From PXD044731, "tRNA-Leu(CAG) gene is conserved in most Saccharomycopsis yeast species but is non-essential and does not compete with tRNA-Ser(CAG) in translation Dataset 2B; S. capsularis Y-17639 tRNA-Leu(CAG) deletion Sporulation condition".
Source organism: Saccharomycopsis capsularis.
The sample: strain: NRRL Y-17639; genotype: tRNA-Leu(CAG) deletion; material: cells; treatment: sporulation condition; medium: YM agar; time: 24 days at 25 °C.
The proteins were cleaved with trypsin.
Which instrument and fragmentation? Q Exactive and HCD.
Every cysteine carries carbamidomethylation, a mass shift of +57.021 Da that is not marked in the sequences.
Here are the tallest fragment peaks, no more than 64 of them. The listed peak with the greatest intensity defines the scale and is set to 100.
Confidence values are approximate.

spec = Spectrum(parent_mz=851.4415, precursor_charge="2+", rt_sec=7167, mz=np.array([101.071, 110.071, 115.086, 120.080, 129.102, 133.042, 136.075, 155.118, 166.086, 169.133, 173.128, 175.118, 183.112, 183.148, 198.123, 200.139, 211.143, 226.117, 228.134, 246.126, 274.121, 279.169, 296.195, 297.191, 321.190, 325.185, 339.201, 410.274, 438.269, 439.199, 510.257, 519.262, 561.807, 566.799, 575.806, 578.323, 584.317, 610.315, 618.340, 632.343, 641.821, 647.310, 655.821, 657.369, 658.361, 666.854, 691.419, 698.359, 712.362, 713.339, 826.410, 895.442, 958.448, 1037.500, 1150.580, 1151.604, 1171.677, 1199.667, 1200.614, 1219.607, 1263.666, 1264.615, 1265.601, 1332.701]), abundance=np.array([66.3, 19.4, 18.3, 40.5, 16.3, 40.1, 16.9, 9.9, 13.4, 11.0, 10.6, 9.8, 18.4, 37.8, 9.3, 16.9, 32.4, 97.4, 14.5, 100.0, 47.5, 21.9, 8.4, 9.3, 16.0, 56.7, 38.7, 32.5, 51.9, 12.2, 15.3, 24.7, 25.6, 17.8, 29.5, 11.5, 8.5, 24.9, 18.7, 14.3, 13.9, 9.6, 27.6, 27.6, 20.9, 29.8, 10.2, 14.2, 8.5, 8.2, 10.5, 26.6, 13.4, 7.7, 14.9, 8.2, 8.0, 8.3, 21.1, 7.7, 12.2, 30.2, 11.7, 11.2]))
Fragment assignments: 101.071 = Imm-Q, 120.080 = Imm-F, 133.042 = Imm-C(cam), 166.086 = y(1), 183.148 = a(2), 211.143 = b(2), 279.169 = y(2), 321.190 = b(3)-18, 325.185 = int. PQV, 339.201 = b(3), 410.274 = a(4), 438.269 = b(4), 439.199 = y(3), 566.799 = b(10)-18^2, 575.806 = b(10)^2, 632.343 = b(11)^2, 691.419 = b(6), 712.362 = b(12)^2, 713.339 = int. PRPNM[Oxidation]T, 1200.614 = y(10)-64, 1264.615 = y(10)
Interpretation: LPQVPRPNM[Oxidation]TICIF
Certainty: 99%
Calculated mass: 1700.8742 Da
Precursor error: -3.4 ppm
Intensity explained: 41%
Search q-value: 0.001
Protein match: Ribosomal protein (DASC09_042810, A0AAV5QQF4)
Precursor neutral mass: 1700.868 Da
Peptide ends: one end was not made by the enzyme